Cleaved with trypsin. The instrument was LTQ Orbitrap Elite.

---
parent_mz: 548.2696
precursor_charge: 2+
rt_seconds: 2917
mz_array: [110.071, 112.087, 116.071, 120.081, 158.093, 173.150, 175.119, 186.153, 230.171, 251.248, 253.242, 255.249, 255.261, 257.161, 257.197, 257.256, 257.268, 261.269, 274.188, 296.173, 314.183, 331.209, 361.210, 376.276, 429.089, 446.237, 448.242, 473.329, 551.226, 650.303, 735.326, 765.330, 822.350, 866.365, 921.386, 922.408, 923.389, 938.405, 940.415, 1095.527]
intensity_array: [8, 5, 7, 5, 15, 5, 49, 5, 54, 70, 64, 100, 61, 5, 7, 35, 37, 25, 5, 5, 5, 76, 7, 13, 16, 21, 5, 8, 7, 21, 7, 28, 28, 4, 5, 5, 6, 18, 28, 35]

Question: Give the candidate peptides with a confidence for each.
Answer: {"(+229.16)-MSSDDGVR": "confident, 99%"}

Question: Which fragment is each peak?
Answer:
mz,ion
175.119,y(1)
274.188,y(2)
331.209,y(3)
446.237,y(4)
735.326,y(7)
361.210,b(1)
448.242,b(2)
650.303,b(4)
765.330,b(5)
822.350,b(6)
158.093,y(1)-NH3
257.161,y(2)-NH3
314.183,y(3)-NH3
1095.527,p
112.087,immonium R-NH3
230.171,cleaved tag

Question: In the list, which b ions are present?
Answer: b1, b2, b4, b5 and b6.

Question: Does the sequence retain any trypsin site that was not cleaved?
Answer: None.